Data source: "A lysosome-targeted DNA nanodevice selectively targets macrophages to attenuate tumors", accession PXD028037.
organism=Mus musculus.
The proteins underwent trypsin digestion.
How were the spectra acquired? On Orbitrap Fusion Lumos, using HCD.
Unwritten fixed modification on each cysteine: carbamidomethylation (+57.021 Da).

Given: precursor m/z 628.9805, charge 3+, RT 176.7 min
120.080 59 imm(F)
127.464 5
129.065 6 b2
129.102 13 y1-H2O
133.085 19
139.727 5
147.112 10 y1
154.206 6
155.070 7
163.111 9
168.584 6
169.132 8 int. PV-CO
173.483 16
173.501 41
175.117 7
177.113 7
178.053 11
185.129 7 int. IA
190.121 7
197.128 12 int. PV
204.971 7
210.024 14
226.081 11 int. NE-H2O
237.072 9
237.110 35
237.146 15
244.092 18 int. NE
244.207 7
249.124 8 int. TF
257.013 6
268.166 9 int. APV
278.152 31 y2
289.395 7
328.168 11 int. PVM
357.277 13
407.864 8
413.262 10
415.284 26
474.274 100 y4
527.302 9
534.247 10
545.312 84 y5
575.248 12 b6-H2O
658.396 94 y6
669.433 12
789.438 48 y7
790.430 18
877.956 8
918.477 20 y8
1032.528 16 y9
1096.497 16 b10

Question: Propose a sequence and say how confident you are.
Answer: AGFSETFLNEMIAPVMK [high]

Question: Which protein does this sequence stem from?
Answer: Prenylcysteine oxidase 1 (Pcyox1, Q9CQF9), residues 206 to 222.

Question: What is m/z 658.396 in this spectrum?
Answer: Assignment for m/z 658.396: y6, i.e. the last 6 residues (IAPVMK), charge 1+.

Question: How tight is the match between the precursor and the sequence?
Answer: Calculation gives m/z 628.9793, hence an error of +1.9 ppm.

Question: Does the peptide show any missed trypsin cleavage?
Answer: Zero missed sites.